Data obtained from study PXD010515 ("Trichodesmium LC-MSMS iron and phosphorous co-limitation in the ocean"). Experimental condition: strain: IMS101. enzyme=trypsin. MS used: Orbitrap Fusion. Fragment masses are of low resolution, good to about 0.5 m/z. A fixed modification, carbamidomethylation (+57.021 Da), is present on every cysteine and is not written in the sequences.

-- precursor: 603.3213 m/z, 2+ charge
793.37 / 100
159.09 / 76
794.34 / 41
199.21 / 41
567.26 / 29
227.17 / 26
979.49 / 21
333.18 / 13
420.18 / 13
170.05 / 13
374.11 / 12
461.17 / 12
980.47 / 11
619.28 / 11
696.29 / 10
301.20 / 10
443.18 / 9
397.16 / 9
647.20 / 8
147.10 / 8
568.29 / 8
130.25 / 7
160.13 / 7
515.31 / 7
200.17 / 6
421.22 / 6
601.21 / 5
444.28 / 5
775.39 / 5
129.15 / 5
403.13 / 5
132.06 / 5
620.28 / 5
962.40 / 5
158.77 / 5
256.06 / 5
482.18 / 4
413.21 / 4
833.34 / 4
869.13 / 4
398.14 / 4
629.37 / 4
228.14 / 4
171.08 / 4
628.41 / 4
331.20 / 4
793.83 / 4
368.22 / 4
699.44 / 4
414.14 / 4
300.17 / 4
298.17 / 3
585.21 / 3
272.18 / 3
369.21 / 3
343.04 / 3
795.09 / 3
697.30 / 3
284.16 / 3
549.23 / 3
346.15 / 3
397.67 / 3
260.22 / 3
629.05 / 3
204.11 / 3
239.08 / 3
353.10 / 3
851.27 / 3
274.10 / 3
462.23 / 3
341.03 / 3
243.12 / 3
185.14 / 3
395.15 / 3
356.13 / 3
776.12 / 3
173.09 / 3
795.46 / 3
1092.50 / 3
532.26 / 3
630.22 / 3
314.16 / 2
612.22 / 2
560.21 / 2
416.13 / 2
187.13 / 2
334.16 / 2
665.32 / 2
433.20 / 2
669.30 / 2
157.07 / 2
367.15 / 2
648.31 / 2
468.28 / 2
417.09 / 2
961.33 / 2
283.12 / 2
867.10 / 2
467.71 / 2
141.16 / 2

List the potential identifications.
ILWPEFSWK
How sure: 0.99

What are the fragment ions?
793.37	y6
159.09	immonium W
199.21	a2
567.26	y4
227.17	b2
979.49	y7
333.18	y2
420.18	y3
980.47	y7 13C
696.29	y5
397.16	y6^2
147.10	y1
568.29	y4 13C
775.39	y6-18
962.40	y7-17
413.21	b3
697.30	y5 13C
549.23	y4-18
395.15	b3-18
1092.50	y8

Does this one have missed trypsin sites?
Count: 0.